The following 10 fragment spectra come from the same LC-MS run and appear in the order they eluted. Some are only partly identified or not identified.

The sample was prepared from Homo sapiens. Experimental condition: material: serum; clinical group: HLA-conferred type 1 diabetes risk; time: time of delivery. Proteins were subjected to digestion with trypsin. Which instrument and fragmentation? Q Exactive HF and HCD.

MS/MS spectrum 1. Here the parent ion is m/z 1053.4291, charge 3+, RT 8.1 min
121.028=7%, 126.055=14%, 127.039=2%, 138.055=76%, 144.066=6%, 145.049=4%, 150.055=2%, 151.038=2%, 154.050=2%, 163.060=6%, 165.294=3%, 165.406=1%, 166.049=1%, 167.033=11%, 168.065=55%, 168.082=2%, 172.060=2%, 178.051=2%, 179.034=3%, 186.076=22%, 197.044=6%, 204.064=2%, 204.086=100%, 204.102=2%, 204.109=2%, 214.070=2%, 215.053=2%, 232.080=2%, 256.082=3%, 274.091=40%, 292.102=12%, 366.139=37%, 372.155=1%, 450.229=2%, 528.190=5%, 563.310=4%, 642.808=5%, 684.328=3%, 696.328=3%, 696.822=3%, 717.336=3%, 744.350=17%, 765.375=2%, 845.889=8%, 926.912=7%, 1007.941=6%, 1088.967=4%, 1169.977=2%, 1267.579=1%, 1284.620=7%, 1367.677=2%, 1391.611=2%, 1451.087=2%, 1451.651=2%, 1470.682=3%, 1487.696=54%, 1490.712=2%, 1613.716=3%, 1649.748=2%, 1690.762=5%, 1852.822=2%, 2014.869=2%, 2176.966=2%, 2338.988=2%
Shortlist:
1) YKN(HexNAc3Hex6NeuAc1)NSDISSTR picked at isotope +1 90%
Cleavages seen: 3 of 10
Measured neutral mass: 3157.265 Da (M+1 peak)
Fragment matches:
  450.229 y(4)
  563.310 y(5)
  765.375 y(7)
  138.055 HexNAc fragment
  144.066 HexNAc fragment
  168.065 HexNAc-2H2O
  186.076 HexNAc-H2O
  204.086 HexNAc
  274.091 NeuAc-H2O
  292.102 NeuAc
  366.139 HexHexNAc
  528.190 Hex2HexNAc
  642.808 Y0++
  744.350 Y1++
  845.889 Y2++
  926.912 Y3++
  1007.941 Y4++
  1088.967 Y5++
  1284.620 Y0
  1487.696 Y1
  1690.762 Y2
  1852.822 Y3
  2014.869 Y4
  2176.966 Y5

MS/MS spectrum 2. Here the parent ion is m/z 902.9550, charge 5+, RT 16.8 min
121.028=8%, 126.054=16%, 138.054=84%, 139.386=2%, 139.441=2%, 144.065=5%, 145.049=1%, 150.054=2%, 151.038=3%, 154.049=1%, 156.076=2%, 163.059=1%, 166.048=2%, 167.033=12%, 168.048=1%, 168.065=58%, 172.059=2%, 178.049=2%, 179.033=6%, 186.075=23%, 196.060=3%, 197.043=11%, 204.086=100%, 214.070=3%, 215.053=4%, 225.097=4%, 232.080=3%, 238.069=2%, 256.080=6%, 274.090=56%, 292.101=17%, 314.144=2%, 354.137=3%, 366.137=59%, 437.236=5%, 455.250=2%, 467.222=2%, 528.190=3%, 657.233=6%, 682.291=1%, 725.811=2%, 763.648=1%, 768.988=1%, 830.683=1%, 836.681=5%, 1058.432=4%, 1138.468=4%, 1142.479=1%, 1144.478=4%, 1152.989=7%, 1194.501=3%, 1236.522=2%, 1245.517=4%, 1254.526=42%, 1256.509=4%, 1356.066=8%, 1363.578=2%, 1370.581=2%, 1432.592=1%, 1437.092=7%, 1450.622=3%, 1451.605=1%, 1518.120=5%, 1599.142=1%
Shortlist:
1) SHEIWTHSC(cam)PQSPGN(HexNAc4Hex5NeuAc2)GTDASH picked at isotope +1 90%
Cleavages seen: 8 of 20
Measured neutral mass: 4509.739 Da (M+1 peak)
Fragment matches:
  156.076 y(1)
  314.144 y(3)
  225.097 b(2)
  354.137 b(3)
  467.222 b(4)
  1138.468 b(9)
  1363.578 b(11)
  682.291 b(11)++
  1450.622 b(12)
  725.811 b(12)++
  1432.592 b(12)-H2O
  138.054 HexNAc fragment
  144.065 HexNAc fragment
  168.065 HexNAc-2H2O
  186.075 HexNAc-H2O
  204.086 HexNAc
  274.090 NeuAc-H2O
  292.101 NeuAc
  366.137 HexHexNAc
  528.190 Hex2HexNAc
  657.233 HexHexNAcNeuAc
  768.988 Y0+++
  836.681 Y1+++
  1152.989 Y0++
  1254.526 Y1++
  1356.066 Y2++
  1437.092 Y3++
  1518.120 Y4++
  1599.142 Y5++

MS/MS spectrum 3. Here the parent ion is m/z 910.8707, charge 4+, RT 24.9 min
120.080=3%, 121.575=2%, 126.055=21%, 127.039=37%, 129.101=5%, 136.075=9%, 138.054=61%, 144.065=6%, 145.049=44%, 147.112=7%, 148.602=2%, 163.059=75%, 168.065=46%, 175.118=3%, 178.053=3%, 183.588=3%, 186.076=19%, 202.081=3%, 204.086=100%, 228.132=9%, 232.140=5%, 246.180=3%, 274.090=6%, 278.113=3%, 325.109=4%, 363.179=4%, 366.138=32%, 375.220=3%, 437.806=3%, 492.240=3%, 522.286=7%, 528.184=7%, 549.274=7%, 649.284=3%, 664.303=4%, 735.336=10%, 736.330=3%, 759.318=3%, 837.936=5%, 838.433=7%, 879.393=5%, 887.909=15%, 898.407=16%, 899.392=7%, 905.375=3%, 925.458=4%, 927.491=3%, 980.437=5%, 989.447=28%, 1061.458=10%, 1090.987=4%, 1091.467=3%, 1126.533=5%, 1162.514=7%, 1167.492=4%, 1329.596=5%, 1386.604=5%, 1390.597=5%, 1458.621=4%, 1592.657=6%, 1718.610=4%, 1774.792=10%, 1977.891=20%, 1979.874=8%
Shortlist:
1) FSDGLESNSSTQFEVK carrying about 1865 Da of N-glycan of unsettled composition, taking the precursor as the M+1 isotope peak 90%
Measured neutral mass: 3639.454 Da
Fragment matches:
  147.112 y(1)
  246.180 y(2)
  375.220 y(3)
  522.286 y(4)
  838.433 y(7)
  925.458 y(8)
  1126.533 y(10)
  649.284 b(6)
  129.101 y(1)-H2O
  138.054 HexNAc fragment
  144.065 HexNAc fragment
  168.065 HexNAc-2H2O
  186.076 HexNAc-H2O
  204.086 HexNAc
  366.138 HexHexNAc
  528.184 Hex2HexNAc
  887.909 Y0++
  989.447 Y1++
  1090.987 Y2++
  1774.792 Y0
  1977.891 Y1
  202.081 internal-SN
  120.080 F immonium

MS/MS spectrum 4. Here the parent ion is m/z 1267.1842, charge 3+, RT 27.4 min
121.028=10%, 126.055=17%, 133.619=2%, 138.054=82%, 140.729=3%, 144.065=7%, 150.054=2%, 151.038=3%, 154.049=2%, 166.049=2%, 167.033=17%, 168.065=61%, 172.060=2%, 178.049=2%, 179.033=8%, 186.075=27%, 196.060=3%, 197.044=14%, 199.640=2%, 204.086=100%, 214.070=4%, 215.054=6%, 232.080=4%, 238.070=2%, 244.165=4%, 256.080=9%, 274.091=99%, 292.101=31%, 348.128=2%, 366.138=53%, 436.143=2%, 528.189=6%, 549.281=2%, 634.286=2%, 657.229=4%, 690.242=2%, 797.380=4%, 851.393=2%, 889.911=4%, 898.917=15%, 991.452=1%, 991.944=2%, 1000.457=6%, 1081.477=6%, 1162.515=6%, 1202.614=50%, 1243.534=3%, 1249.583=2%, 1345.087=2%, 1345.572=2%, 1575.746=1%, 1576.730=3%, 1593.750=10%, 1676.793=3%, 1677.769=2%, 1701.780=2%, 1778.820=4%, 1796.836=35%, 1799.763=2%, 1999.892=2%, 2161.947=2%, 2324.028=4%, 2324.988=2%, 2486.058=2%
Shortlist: no reliable match
Measured neutral mass: 3798.531 Da

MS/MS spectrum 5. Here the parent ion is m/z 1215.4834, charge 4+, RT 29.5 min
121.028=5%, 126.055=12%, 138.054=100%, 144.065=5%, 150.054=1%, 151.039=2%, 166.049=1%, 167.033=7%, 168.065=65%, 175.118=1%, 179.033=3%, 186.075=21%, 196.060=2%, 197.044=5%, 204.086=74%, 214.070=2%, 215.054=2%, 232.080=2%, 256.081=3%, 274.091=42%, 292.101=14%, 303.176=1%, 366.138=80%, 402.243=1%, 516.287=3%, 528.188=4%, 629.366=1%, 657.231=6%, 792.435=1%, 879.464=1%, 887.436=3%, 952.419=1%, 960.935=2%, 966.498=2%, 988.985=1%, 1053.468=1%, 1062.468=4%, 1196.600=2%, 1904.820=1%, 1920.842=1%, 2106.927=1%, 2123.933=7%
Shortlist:
1) QNQC(cam)FYNSSYLNVQR carrying about 2936 Da of N-glycan of unsettled composition, taking the precursor as the M+2 isotope peak 90%
Measured neutral mass: 4857.904 Da
Fragment matches:
  175.118 y(1)
  303.176 y(2)
  402.243 y(3)
  516.287 y(4)
  629.366 y(5)
  792.435 y(6)
  879.464 y(7)
  966.498 y(8)
  138.054 HexNAc fragment
  144.065 HexNAc fragment
  168.065 HexNAc-2H2O
  186.075 HexNAc-H2O
  204.086 HexNAc
  274.091 NeuAc-H2O
  292.101 NeuAc
  366.138 HexHexNAc
  528.188 Hex2HexNAc
  657.231 HexHexNAcNeuAc
  960.935 Y0++
  1062.468 Y1++
  1920.842 Y0
  2123.933 Y1

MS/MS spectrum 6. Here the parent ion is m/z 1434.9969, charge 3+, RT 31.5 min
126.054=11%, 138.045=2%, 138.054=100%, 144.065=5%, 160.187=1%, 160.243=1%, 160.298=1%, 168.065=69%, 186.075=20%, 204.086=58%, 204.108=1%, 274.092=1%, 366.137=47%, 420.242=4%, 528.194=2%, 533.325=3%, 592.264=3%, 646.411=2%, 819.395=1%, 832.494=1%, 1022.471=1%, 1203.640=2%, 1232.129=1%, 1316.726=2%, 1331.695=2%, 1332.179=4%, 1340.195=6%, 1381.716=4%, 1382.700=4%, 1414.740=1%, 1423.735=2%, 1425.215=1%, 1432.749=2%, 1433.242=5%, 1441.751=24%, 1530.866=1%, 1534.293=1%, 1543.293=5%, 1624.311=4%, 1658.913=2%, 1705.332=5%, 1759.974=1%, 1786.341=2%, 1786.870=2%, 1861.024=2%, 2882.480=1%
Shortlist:
1) MVSHHN(HexNAc4Hex5)LTTGATLINEQWLLTTAK picked at isotope +1 90%
Cleavages seen: 11 of 23
Measured neutral mass: 4301.969 Da (M+1 peak)
Fragment matches:
  420.242 y(4)
  533.325 y(5)
  646.411 y(6)
  832.494 y(7)
  1203.640 y(10)
  1316.726 y(11)
  1530.866 y(13)
  1658.913 y(15)
  1759.974 y(16)
  1861.024 y(17)
  592.264 b(5)
  819.395 b(7)
  138.054 HexNAc fragment
  144.065 HexNAc fragment
  168.065 HexNAc-2H2O
  186.075 HexNAc-H2O
  204.086 HexNAc
  366.137 HexHexNAc
  528.194 Hex2HexNAc
  1340.195 Y0++
  1441.751 Y1++
  1543.293 Y2++
  1624.311 Y3++
  1705.332 Y4++
  1786.341 Y5++
  2882.480 Y1

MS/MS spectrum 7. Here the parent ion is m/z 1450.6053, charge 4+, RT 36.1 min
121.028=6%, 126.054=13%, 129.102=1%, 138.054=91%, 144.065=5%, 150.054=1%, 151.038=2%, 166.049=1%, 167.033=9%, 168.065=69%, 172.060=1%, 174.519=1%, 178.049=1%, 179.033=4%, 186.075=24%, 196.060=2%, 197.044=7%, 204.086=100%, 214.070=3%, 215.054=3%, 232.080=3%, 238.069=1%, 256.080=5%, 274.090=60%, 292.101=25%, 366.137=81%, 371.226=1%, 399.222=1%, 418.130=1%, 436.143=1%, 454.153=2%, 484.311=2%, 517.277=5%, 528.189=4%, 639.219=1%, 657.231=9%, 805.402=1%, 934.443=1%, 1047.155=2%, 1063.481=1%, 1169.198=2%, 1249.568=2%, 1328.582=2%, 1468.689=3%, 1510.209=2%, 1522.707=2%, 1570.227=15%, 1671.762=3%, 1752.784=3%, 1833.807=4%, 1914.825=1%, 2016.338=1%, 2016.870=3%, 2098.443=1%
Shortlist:
1) LKELPGVC(cam)N(HexNAc5Hex6NeuAc3)ETMMALWEEC(cam)KPC(cam)LK picked at isotope +2 90%
Cleavages seen: 7 of 23
Measured neutral mass: 5798.392 Da (M+2 peak)
Fragment matches:
  517.277 y(4)
  805.402 y(6)
  934.443 y(7)
  1063.481 y(8)
  1249.568 y(9)
  371.226 b(3)
  484.311 b(4)
  129.102 y(1)-H2O
  138.054 HexNAc fragment
  144.065 HexNAc fragment
  168.065 HexNAc-2H2O
  186.075 HexNAc-H2O
  204.086 HexNAc
  274.090 NeuAc-H2O
  292.101 NeuAc
  366.137 HexHexNAc
  528.189 Hex2HexNAc
  657.231 HexHexNAcNeuAc
  1047.155 Y1+++
  1468.689 Y0++
  1570.227 Y1++
  1671.762 Y2++
  1752.784 Y3++
  1833.807 Y4++

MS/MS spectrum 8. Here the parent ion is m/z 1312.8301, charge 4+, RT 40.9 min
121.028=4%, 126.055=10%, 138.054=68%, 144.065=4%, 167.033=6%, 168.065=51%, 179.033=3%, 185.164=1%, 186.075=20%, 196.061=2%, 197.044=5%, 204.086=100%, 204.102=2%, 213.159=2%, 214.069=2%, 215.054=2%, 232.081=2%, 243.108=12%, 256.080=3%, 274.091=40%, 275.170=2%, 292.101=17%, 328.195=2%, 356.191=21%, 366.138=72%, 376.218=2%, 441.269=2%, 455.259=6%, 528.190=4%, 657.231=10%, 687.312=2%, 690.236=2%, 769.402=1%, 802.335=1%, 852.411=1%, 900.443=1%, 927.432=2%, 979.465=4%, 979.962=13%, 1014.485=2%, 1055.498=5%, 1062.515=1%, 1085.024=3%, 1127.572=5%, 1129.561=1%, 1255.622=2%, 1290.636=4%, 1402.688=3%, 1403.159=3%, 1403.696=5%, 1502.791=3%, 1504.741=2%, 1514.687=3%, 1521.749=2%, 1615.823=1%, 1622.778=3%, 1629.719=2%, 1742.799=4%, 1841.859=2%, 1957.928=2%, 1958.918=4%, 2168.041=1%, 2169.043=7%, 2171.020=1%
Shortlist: no reliable match
Measured neutral mass: 5247.291 Da

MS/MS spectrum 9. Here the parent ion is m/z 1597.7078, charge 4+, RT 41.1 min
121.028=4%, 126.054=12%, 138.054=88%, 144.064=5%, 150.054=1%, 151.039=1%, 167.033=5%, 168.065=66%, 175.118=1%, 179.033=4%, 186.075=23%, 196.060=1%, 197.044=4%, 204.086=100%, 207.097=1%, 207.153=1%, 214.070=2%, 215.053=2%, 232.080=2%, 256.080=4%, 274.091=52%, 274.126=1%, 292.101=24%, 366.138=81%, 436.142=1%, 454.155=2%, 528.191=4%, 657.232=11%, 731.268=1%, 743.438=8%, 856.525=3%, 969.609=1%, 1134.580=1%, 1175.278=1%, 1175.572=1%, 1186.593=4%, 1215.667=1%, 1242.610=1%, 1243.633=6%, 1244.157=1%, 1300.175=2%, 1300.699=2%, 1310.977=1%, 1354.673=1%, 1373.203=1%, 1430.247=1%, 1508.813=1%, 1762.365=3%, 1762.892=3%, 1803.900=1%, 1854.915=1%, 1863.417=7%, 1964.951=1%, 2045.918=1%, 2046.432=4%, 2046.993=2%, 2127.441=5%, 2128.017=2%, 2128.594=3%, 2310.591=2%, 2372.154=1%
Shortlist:
1) YTGNASALFILPDQDKMEEVEAMLLPETLKR, glycosylated (about 2864 Da of glycan, composition uncertain), taking the precursor as the M+1 isotope peak 90%
Measured neutral mass: 6386.802 Da
Fragment matches:
  175.118 y(1)
  743.438 y(6)
  856.525 y(7)
  969.609 y(8)
  2372.154 y(20)
  1186.593 y(20)++
  1373.203 y(23)++
  1508.813 y(26)++
  1134.580 b(11)-NH3
  138.054 HexNAc fragment
  144.064 HexNAc fragment
  168.065 HexNAc-2H2O
  186.075 HexNAc-H2O
  204.086 HexNAc
  366.138 HexHexNAc
  528.191 Hex2HexNAc
  1242.610 Y1+++
  1863.417 Y1++
  1964.951 Y2++

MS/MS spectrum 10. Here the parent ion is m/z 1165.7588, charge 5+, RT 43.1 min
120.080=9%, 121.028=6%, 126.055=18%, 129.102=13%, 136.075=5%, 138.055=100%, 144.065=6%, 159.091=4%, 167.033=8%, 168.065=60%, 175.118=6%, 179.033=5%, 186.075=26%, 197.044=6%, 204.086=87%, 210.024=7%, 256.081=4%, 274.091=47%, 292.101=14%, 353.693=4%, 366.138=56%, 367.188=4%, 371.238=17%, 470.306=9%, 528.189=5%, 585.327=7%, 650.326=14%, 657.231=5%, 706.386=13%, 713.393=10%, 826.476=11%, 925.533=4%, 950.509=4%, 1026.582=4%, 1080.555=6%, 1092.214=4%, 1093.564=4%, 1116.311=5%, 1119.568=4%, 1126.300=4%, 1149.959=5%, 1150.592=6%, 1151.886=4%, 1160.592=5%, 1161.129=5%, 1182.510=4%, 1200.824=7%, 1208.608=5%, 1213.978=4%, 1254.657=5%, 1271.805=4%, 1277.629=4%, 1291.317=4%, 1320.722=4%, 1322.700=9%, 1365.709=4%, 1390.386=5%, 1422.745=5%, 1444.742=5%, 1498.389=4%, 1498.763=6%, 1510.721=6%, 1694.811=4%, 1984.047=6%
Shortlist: no confident match
Measured neutral mass: 5823.758 Da